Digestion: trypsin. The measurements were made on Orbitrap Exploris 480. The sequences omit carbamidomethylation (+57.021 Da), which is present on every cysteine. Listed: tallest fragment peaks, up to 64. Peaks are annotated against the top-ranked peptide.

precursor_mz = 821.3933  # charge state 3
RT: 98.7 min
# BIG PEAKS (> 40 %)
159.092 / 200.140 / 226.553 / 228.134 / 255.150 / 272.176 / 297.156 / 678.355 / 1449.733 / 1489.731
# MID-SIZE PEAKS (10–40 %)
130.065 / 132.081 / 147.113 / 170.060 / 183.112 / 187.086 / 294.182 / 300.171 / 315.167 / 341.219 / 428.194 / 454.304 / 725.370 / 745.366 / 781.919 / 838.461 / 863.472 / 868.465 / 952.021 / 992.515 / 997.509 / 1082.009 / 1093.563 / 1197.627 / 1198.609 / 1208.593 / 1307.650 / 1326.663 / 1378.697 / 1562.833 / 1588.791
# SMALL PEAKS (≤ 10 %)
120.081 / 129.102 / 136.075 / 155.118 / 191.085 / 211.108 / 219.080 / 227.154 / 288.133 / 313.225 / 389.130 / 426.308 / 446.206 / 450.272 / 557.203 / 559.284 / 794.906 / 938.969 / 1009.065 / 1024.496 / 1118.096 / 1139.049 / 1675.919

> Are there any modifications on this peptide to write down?
Negative.

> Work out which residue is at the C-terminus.
The residue is lysine (K).

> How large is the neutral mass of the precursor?
Take the m/z, subtract 1.00728, multiply what remains by 3, and you get 2461.158 Da.

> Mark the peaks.
147.113,y1
294.182,y2
450.272,y4
868.465,y7
997.509,y8
1197.627,y10
1326.663,y11
1489.731,y12
745.366,y12^2
1588.791,y13
794.906,y13^2
1024.496,y17^2
1082.009,y18^2
300.171,b2
129.102,y1-H2O
1093.563,y9-NH3
272.176,a2
389.130,internal-DGDT
120.081,F immonium
136.075,Y immonium
159.092,W immonium

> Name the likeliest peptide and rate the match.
{"WLDGDTWVYESLEFRDGVFK": 0.99}

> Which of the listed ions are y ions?
y1, y2, y4, y7, y8, y10, y11, y12, y13, y17 and y18.

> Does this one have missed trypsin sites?
The chain stayed uncut after R15, which makes 1.

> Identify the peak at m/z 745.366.
The ion observed at m/z 745.366 is y12^2. It represents the last 12 residues (YESLEFRDGVFK), charge 2+.

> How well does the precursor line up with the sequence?
Calc. m/z 821.3936, error -0.4 ppm.